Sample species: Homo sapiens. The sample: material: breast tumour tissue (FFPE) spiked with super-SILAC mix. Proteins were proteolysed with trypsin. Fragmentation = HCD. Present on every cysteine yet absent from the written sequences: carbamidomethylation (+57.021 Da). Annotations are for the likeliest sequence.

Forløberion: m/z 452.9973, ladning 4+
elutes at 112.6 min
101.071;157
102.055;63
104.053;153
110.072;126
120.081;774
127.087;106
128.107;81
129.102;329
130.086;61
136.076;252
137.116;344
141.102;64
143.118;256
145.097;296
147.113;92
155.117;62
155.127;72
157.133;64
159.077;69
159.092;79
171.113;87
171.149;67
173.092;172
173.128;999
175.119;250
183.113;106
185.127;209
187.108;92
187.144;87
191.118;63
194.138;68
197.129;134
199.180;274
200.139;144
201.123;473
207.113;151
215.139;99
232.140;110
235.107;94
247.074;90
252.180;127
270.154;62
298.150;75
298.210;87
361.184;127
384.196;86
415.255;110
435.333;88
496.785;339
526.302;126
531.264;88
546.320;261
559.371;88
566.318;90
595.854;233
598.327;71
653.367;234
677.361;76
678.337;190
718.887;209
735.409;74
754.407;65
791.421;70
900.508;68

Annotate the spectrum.
a2+: 173.128
b2+: 201.123
y8++: 496.785
y9++: 546.320
immonium Y: 136.076
y1+: 175.119
y11++: 653.367
y10++: 595.854
y12++: 718.887
immonium M: 104.053
y3+: 361.184
y7++: 415.255
y2+: 232.140
b2-H2O+: 183.113
y13++: 754.407

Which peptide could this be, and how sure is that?
TVTAMDVVYALKRQ(deam)GR
Conf.: very strong